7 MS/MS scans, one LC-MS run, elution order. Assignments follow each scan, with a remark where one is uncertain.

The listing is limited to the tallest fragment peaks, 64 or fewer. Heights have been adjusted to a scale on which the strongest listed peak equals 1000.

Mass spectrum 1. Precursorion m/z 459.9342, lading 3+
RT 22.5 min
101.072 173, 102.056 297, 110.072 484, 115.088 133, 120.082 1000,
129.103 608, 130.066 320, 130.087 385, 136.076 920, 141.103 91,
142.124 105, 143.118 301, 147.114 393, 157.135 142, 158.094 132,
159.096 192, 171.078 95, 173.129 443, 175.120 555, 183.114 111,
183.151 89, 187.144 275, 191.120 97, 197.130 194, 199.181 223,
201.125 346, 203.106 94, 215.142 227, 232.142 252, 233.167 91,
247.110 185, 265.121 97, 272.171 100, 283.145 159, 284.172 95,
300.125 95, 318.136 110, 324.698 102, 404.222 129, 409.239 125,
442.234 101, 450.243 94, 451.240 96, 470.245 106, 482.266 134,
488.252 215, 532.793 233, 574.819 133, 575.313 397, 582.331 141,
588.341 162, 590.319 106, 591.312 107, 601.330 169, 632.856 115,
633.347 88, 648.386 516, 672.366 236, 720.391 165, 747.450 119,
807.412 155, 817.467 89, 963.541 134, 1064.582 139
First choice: ITVTSEVPFSK[Methyl]R
Certainty: high
Matched peaks:
101.072 173 <n/a>, 102.056 297 <imm E>, 110.072 484 <n/a>, 115.088 133 <n/a>, 120.082 1000 <imm F>,
129.103 608 <n/a>, 130.066 320 <n/a>, 130.087 385 <n/a>, 136.076 920 <n/a>, 141.103 91 <n/a>,
142.124 105 <n/a>, 143.118 301 <n/a>, 147.114 393 <n/a>, 157.135 142 <n/a>, 158.094 132 <y1-NH3>,
159.096 192 <n/a>, 171.078 95 <n/a>, 173.129 443 <n/a>, 175.120 555 <y1>, 183.114 111 <n/a>,
183.151 89 <n/a>, 187.144 275 <a2>, 191.120 97 <n/a>, 197.130 194 <b2-H2O>, 199.181 223 <n/a>,
201.125 346 <n/a>, 203.106 94 <n/a>, 215.142 227 <b2>, 232.142 252 <n/a>, 233.167 91 <n/a>,
247.110 185 <n/a>, 265.121 97 <n/a>, 272.171 100 <n/a>, 283.145 159 <n/a>, 284.172 95 <n/a>,
300.125 95 <n/a>, 318.136 110 <n/a>, 324.698 102 <y5²⁺>, 404.222 129 <n/a>, 409.239 125 <n/a>,
442.234 101 <n/a>, 450.243 94 <n/a>, 451.240 96 <n/a>, 470.245 106 <n/a>, 482.266 134 <y8²⁺>,
488.252 215 <n/a>, 532.793 233 <y9²⁺>, 574.819 133 <n/a>, 575.313 397 <n/a>, 582.331 141 <y10²⁺>,
588.341 162 <n/a>, 590.319 106 <n/a>, 591.312 107 <n/a>, 601.330 169 <n/a>, 632.856 115 <y11²⁺>,
633.347 88 <n/a>, 648.386 516 <y5>, 672.366 236 <n/a>, 720.391 165 <n/a>, 747.450 119 <y6>,
807.412 155 <n/a>, 817.467 89 <n/a>, 963.541 134 <y8>, 1064.582 139 <y9>

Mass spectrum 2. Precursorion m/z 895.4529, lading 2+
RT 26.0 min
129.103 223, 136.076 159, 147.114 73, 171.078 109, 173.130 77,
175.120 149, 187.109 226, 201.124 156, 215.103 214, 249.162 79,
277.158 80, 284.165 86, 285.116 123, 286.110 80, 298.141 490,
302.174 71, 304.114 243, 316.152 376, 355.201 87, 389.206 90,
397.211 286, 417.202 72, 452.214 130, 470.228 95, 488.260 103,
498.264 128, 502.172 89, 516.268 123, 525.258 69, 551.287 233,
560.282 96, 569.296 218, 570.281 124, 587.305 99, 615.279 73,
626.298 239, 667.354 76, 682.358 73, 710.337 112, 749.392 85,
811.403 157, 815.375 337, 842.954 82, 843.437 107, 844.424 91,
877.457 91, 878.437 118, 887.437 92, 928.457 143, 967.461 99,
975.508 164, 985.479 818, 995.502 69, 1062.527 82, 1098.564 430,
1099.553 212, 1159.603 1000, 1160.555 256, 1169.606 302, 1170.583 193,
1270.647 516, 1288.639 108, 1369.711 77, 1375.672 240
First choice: DVTVTAIGIGDMFH[Carbamidomethyl]EK
Certainty: very low
Runners-up: DVTVTAIGIGDM[Carbamidomethyl]FHEK (very low); DVTVTAIGIGD[Carbamidomethyl]MFHEK (very low); DVTVTAIGIGDMFHE[Carbamidomethyl]K (very low)
Localization is not certain.
Matched peaks, assuming the first:
129.103 223 <y1-H2O>, 136.076 159 <n/a>, 147.114 73 <y1>, 171.078 109 <n/a>, 173.130 77 <n/a>,
175.120 149 <n/a>, 187.109 226 <a2>, 201.124 156 <n/a>, 215.103 214 <b2>, 249.162 79 <n/a>,
277.158 80 <n/a>, 284.165 86 <n/a>, 285.116 123 <n/a>, 286.110 80 <n/a>, 298.141 490 <b3-H2O>,
302.174 71 <TVT internal>, 304.114 243 <n/a>, 316.152 376 <b3>, 355.201 87 <n/a>, 389.206 90 <n/a>,
397.211 286 <b4-H2O>, 417.202 72 <n/a>, 452.214 130 <n/a>, 470.228 95 <n/a>, 488.260 103 <n/a>,
498.264 128 <n/a>, 502.172 89 <n/a>, 516.268 123 <b5>, 525.258 69 <n/a>, 551.287 233 <n/a>,
560.282 96 <n/a>, 569.296 218 <b6-H2O>, 570.281 124 <n/a>, 587.305 99 <b6>, 615.279 73 <n/a>,
626.298 239 <n/a>, 667.354 76 <n/a>, 682.358 73 <n/a>, 710.337 112 <n/a>, 749.392 85 <n/a>,
811.403 157 <n/a>, 815.375 337 <n/a>, 842.954 82 <n/a>, 843.437 107 <n/a>, 844.424 91 <n/a>,
877.457 91 <n/a>, 878.437 118 <n/a>, 887.437 92 <n/a>, 928.457 143 <n/a>, 967.461 99 <n/a>,
975.508 164 <n/a>, 985.479 818 <n/a>, 995.502 69 <n/a>, 1062.527 82 <n/a>, 1098.564 430 <n/a>,
1099.553 212 <n/a>, 1159.603 1000 <n/a>, 1160.555 256 <n/a>, 1169.606 302 <n/a>, 1170.583 193 <n/a>,
1270.647 516 <n/a>, 1288.639 108 <n/a>, 1369.711 77 <n/a>, 1375.672 240 <y12>

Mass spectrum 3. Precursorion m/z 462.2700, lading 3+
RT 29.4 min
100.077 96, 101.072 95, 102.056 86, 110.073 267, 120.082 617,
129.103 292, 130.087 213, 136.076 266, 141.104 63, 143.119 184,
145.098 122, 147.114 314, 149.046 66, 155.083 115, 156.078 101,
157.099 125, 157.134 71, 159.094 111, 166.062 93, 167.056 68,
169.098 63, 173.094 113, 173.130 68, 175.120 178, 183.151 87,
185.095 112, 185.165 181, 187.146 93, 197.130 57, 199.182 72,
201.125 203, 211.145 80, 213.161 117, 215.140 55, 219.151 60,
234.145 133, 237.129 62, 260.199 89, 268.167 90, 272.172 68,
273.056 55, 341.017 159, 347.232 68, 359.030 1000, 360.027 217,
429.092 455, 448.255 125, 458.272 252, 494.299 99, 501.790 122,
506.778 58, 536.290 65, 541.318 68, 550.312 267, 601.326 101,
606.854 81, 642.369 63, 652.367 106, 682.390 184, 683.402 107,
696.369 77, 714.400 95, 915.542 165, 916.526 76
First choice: ATLPSPDK[Methyl]LPGFK
Certainty: moderate
Runners-up: ATLPSPD[Methyl]KLPGFK (very low)
Localization is not certain.
Matched peaks, assuming the first:
100.077 96 <n/a>, 101.072 95 <n/a>, 102.056 86 <n/a>, 110.073 267 <n/a>, 120.082 617 <imm F>,
129.103 292 <y1-H2O>, 130.087 213 <y1-NH3>, 136.076 266 <n/a>, 141.104 63 <n/a>, 143.119 184 <n/a>,
145.098 122 <a2>, 147.114 314 <y1>, 149.046 66 <n/a>, 155.083 115 <b2-H2O>, 156.078 101 <n/a>,
157.099 125 <n/a>, 157.134 71 <n/a>, 159.094 111 <n/a>, 166.062 93 <n/a>, 167.056 68 <n/a>,
169.098 63 <n/a>, 173.094 113 <b2>, 173.130 68 <n/a>, 175.120 178 <n/a>, 183.151 87 <n/a>,
185.095 112 <n/a>, 185.165 181 <n/a>, 187.146 93 <n/a>, 197.130 57 <n/a>, 199.182 72 <n/a>,
201.125 203 <n/a>, 211.145 80 <n/a>, 213.161 117 <n/a>, 215.140 55 <n/a>, 219.151 60 <n/a>,
234.145 133 <n/a>, 237.129 62 <n/a>, 260.199 89 <n/a>, 268.167 90 <b3-H2O>, 272.172 68 <n/a>,
273.056 55 <n/a>, 341.017 159 <n/a>, 347.232 68 <n/a>, 359.030 1000 <n/a>, 360.027 217 <n/a>,
429.092 455 <n/a>, 448.255 125 <y4>, 458.272 252 <y8²⁺>, 494.299 99 <n/a>, 501.790 122 <y9²⁺>,
506.778 58 <n/a>, 536.290 65 <n/a>, 541.318 68 <y10-H2O²⁺>, 550.312 267 <y10²⁺>, 601.326 101 <n/a>,
606.854 81 <y11²⁺>, 642.369 63 <n/a>, 652.367 106 <PSPDK[Methyl]L internal>, 682.390 184 <n/a>, 683.402 107 <n/a>,
696.369 77 <n/a>, 714.400 95 <n/a>, 915.542 165 <y8>, 916.526 76 <n/a>

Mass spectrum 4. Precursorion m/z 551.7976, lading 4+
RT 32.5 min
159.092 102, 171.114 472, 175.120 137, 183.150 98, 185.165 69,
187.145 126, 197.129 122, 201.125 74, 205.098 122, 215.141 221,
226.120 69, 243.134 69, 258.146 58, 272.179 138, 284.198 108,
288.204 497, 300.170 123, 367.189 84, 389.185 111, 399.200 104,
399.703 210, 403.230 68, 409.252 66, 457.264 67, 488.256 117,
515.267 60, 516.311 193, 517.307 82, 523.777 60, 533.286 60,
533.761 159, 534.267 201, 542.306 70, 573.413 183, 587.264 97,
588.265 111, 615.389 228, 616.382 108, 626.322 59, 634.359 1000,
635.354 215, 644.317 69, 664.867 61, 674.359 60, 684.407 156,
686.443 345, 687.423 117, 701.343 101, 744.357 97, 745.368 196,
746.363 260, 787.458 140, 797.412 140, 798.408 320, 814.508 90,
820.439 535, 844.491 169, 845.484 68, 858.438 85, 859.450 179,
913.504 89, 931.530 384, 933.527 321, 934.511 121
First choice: LGPHAGDVEGHLSFLEK[Methyl]DLR
Certainty: very low
Runners-up: LGPHAGDVEGHLSFLE[Methyl]KDLR (very low)
Localization is not certain.
Matched peaks, assuming the first:
159.092 102 <n/a>, 171.114 472 <b2>, 175.120 137 <y1>, 183.150 98 <n/a>, 185.165 69 <n/a>,
187.145 126 <n/a>, 197.129 122 <n/a>, 201.125 74 <n/a>, 205.098 122 <n/a>, 215.141 221 <n/a>,
226.120 69 <n/a>, 243.134 69 <n/a>, 258.146 58 <n/a>, 272.179 138 <n/a>, 284.198 108 <n/a>,
288.204 497 <y2>, 300.170 123 <n/a>, 367.189 84 <n/a>, 389.185 111 <n/a>, 399.200 104 <n/a>,
399.703 210 <n/a>, 403.230 68 <y3>, 409.252 66 <n/a>, 457.264 67 <n/a>, 488.256 117 <n/a>,
515.267 60 <n/a>, 516.311 193 <n/a>, 517.307 82 <n/a>, 523.777 60 <n/a>, 533.286 60 <b6>,
533.761 159 <n/a>, 534.267 201 <n/a>, 542.306 70 <n/a>, 573.413 183 <n/a>, 587.264 97 <n/a>,
588.265 111 <n/a>, 615.389 228 <n/a>, 616.382 108 <n/a>, 626.322 59 <n/a>, 634.359 1000 <n/a>,
635.354 215 <n/a>, 644.317 69 <n/a>, 664.867 61 <y11²⁺>, 674.359 60 <n/a>, 684.407 156 <n/a>,
686.443 345 <n/a>, 687.423 117 <n/a>, 701.343 101 <n/a>, 744.357 97 <n/a>, 745.368 196 <n/a>,
746.363 260 <n/a>, 787.458 140 <n/a>, 797.412 140 <n/a>, 798.408 320 <n/a>, 814.508 90 <n/a>,
820.439 535 <n/a>, 844.491 169 <n/a>, 845.484 68 <n/a>, 858.438 85 <n/a>, 859.450 179 <n/a>,
913.504 89 <n/a>, 931.530 384 <n/a>, 933.527 321 <n/a>, 934.511 121 <n/a>

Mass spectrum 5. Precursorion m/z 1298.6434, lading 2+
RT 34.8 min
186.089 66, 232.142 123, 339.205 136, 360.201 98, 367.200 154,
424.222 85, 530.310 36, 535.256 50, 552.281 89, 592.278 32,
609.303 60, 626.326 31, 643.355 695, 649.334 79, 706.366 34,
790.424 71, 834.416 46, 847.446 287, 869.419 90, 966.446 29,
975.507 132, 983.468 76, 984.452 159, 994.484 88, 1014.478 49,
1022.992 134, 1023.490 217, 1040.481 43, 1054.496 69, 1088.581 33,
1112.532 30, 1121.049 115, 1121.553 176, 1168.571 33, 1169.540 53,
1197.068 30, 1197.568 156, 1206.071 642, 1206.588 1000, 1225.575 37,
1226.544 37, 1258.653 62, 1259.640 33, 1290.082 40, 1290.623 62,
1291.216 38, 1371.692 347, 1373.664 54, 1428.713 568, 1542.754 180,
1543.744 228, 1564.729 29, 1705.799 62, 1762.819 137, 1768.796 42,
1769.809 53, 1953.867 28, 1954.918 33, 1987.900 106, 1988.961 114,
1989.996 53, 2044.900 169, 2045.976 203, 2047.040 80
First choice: GQP[Oxidation]GPVGPQGYNGP[Oxidation]P[Oxidation]GLQGFP[Oxidation]GLQGR
Certainty: moderate
Matched peaks:
186.089 66 <b2>, 232.142 123 <y2>, 339.205 136 <n/a>, 360.201 98 <y3>, 367.200 154 <P[Oxidation]GPV internal>,
424.222 85 <P[Oxidation]GPVG internal>, 530.310 36 <y5>, 535.256 50 <b6-NH3>, 552.281 89 <b6>, 592.278 32 <b7-NH3>,
609.303 60 <b7>, 626.326 31 <y6-NH3>, 643.355 695 <y6>, 649.334 79 <n/a>, 706.366 34 <b8>,
790.424 71 <y7>, 834.416 46 <b9>, 847.446 287 <y8>, 869.419 90 <n/a>, 966.446 29 <n/a>,
975.507 132 <y9>, 983.468 76 <n/a>, 984.452 159 <n/a>, 994.484 88 <y19²⁺>, 1014.478 49 <y20-NH3²⁺>,
1022.992 134 <y20²⁺>, 1023.490 217 <y20²⁺ isotope>, 1040.481 43 <n/a>, 1054.496 69 <b11>, 1088.581 33 <y10>,
1112.532 30 <y22-NH3²⁺>, 1121.049 115 <y22²⁺>, 1121.553 176 <y22²⁺ isotope>, 1168.571 33 <n/a>, 1169.540 53 <n/a>,
1197.068 30 <n/a>, 1197.568 156 <y24-NH3²⁺>, 1206.071 642 <y24²⁺>, 1206.588 1000 <n/a>, 1225.575 37 <b13>,
1226.544 37 <n/a>, 1258.653 62 <y12>, 1259.640 33 <n/a>, 1290.082 40 <n/a>, 1290.623 62 <n/a>,
1291.216 38 <n/a>, 1371.692 347 <y13>, 1373.664 54 <n/a>, 1428.713 568 <y14>, 1542.754 180 <y15>,
1543.744 228 <n/a>, 1564.729 29 <n/a>, 1705.799 62 <y16>, 1762.819 137 <y17>, 1768.796 42 <n/a>,
1769.809 53 <n/a>, 1953.867 28 <n/a>, 1954.918 33 <n/a>, 1987.900 106 <n/a>, 1988.961 114 <n/a>,
1989.996 53 <n/a>, 2044.900 169 <n/a>, 2045.976 203 <n/a>, 2047.040 80 <n/a>

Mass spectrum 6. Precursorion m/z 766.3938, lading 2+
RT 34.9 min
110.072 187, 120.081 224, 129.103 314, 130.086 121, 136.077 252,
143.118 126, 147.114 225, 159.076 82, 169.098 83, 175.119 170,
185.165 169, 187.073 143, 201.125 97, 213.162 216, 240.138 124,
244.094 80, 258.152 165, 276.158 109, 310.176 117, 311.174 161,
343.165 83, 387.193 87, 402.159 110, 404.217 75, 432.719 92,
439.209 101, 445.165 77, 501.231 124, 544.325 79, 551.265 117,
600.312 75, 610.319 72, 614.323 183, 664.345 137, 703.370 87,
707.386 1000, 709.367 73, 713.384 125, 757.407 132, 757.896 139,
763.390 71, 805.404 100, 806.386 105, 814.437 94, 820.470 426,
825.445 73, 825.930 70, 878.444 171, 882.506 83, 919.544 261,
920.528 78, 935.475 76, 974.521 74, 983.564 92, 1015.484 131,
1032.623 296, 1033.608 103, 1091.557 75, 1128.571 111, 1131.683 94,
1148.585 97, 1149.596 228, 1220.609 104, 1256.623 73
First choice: DAEELEK[Methyl]WIQEK
Certainty: moderate
Runners-up: DAEELE[Methyl]KWIQEK (very low)
Localization is not certain.
Matched peaks, assuming the first:
110.072 187 <n/a>, 120.081 224 <n/a>, 129.103 314 <y1-H2O>, 130.086 121 <y1-NH3>, 136.077 252 <n/a>,
143.118 126 <n/a>, 147.114 225 <y1>, 159.076 82 <a2>, 169.098 83 <n/a>, 175.119 170 <n/a>,
185.165 169 <n/a>, 187.073 143 <b2>, 201.125 97 <n/a>, 213.162 216 <n/a>, 240.138 124 <n/a>,
244.094 80 <n/a>, 258.152 165 <y2-H2O>, 276.158 109 <y2>, 310.176 117 <n/a>, 311.174 161 <n/a>,
343.165 83 <n/a>, 387.193 87 <y3-NH3>, 402.159 110 <n/a>, 404.217 75 <y3>, 432.719 92 <n/a>,
439.209 101 <n/a>, 445.165 77 <b4>, 501.231 124 <n/a>, 544.325 79 <y8²⁺>, 551.265 117 <n/a>,
600.312 75 <n/a>, 610.319 72 <n/a>, 614.323 183 <n/a>, 664.345 137 <y10-H2O²⁺>, 703.370 87 <n/a>,
707.386 1000 <n/a>, 709.367 73 <n/a>, 713.384 125 <n/a>, 757.407 132 <n/a>, 757.896 139 <n/a>,
763.390 71 <n/a>, 805.404 100 <n/a>, 806.386 105 <n/a>, 814.437 94 <n/a>, 820.470 426 <n/a>,
825.445 73 <n/a>, 825.930 70 <n/a>, 878.444 171 <n/a>, 882.506 83 <n/a>, 919.544 261 <n/a>,
920.528 78 <n/a>, 935.475 76 <n/a>, 974.521 74 <y7>, 983.564 92 <n/a>, 1015.484 131 <b8>,
1032.623 296 <n/a>, 1033.608 103 <n/a>, 1091.557 75 <n/a>, 1128.571 111 <b9>, 1131.683 94 <n/a>,
1148.585 97 <n/a>, 1149.596 228 <n/a>, 1220.609 104 <n/a>, 1256.623 73 <b10>

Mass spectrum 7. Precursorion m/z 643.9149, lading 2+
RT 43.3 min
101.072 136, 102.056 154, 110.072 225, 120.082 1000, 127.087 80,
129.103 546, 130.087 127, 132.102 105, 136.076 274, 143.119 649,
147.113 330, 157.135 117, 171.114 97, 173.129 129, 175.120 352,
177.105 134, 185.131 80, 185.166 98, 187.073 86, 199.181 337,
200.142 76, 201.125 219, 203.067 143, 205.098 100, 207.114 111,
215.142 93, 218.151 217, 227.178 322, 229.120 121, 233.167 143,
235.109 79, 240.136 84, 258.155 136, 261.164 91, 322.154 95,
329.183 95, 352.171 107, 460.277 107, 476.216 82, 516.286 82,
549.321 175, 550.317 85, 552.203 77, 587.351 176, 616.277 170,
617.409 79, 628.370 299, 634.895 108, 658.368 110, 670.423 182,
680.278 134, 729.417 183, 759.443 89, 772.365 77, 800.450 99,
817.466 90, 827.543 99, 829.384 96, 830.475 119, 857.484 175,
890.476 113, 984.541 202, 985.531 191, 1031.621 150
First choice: IK[Methyl]TLFPLIEAK
Certainty: high
Matched peaks:
101.072 136 <n/a>, 102.056 154 <imm E>, 110.072 225 <n/a>, 120.082 1000 <imm F>, 127.087 80 <n/a>,
129.103 546 <y1-H2O>, 130.087 127 <y1-NH3>, 132.102 105 <n/a>, 136.076 274 <n/a>, 143.119 649 <n/a>,
147.113 330 <y1>, 157.135 117 <n/a>, 171.114 97 <n/a>, 173.129 129 <n/a>, 175.120 352 <n/a>,
177.105 134 <n/a>, 185.131 80 <n/a>, 185.166 98 <n/a>, 187.073 86 <n/a>, 199.181 337 <n/a>,
200.142 76 <y2-H2O>, 201.125 219 <y2-NH3>, 203.067 143 <n/a>, 205.098 100 <n/a>, 207.114 111 <n/a>,
215.142 93 <n/a>, 218.151 217 <y2>, 227.178 322 <n/a>, 229.120 121 <n/a>, 233.167 143 <n/a>,
235.109 79 <n/a>, 240.136 84 <n/a>, 258.155 136 <n/a>, 261.164 91 <n/a>, 322.154 95 <n/a>,
329.183 95 <y3-H2O>, 352.171 107 <n/a>, 460.277 107 <y4>, 476.216 82 <n/a>, 516.286 82 <n/a>,
549.321 175 <n/a>, 550.317 85 <n/a>, 552.203 77 <n/a>, 587.351 176 <n/a>, 616.277 170 <n/a>,
617.409 79 <b5>, 628.370 299 <n/a>, 634.895 108 <prec-H2O²⁺>, 658.368 110 <n/a>, 670.423 182 <y6>,
680.278 134 <n/a>, 729.417 183 <n/a>, 759.443 89 <n/a>, 772.365 77 <n/a>, 800.450 99 <y7-NH3>,
817.466 90 <n/a>, 827.543 99 <b7>, 829.384 96 <n/a>, 830.475 119 <n/a>, 857.484 175 <n/a>,
890.476 113 <n/a>, 984.541 202 <n/a>, 985.531 191 <n/a>, 1031.621 150 <y9>

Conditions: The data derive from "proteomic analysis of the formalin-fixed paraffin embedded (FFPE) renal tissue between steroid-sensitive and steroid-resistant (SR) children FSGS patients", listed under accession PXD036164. The sample material stems from Homo sapiens. Protease for the digest: trypsin. Measured on Q Exactive HF (HCD).